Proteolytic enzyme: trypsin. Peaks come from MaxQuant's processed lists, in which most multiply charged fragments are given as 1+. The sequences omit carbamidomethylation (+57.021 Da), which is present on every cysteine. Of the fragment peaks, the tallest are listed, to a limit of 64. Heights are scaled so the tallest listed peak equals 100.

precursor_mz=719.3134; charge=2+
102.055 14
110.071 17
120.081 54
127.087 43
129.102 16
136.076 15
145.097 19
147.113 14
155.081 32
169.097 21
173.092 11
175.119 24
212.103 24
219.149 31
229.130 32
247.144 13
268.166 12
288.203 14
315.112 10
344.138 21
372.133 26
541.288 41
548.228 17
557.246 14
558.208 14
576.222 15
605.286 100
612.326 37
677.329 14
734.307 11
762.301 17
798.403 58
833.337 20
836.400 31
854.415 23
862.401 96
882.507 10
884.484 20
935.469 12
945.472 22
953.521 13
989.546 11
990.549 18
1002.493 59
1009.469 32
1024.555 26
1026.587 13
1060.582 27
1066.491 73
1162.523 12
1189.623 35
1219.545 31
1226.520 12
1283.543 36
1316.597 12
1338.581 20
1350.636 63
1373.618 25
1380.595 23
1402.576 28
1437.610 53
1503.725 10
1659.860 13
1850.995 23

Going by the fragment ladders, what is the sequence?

The neutral mass is 1436.612 Da for the 2+ precursor at m/z 719.3134.

y series, C-terminal end first, starting from the mass of water plus a proton (19.018):
y1 175.119: +156.101 = R
y? 605.286: +430.167 = a stretch of undetermined residues
y? 862.401: +257.115 = a gap that fits A + W, or E + Q (order open)
y? 1009.469: +147.068 = F
y? 1066.491: +57.022 = G
y? 1226.520: +160.029 = C(+57.02)
y? 1283.543: +57.023 = G
y? 1380.595: +97.052 = P
How far from the last y ion to MH+? 57.02 = G

b ions: N-terminus first, starting mass one proton (1.007):
b2 155.081: +154.074 = a gap that fits G + P (order open)
b3 212.103: +57.022 = G
b4 372.133: +160.030 = C(+57.02)
b6 576.222: +204.089 = a gap that fits F + G (order open)
b7 762.301: +186.079 = W
b8 833.337: +71.036 = A

These singly charged ions give only part of the sequence: GPGCGFWA[430.167 Da]R.

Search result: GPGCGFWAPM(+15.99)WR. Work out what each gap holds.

430.167 = PM(+15.99)W (calculated 430.167)
Peptide mass: 1436.612 Da (calculated).

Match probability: 0.99
Peak labels: {"605.29": "y4", "862.40": "y6", "1066.49": "y8", "1002.49": "y8-CH4SO", "798.40": "y6-CH4SO", "120.08": "F immonium", "1437.61": "p", "127.09": "a2", "541.29": "y4-CH4SO", "612.33": "y5-CH4SO", "1283.54": "y10", "155.08": "b2", "1009.47": "y7", "1219.55": "y10-CH4SO", "372.13": "b4", "175.12": "y1", "212.10": "b3", "1380.60": "y11", "945.47": "y7-CH4SO", "344.14": "a4", "833.34": "b8", "548.23": "a6", "762.30": "b7", "576.22": "b6", "558.21": "b6-H2O", "1316.60": "y11-CH4SO", "1226.52": "y9", "1162.52": "y9-CH4SO", "734.31": "a7", "315.11": "int(PGC)"}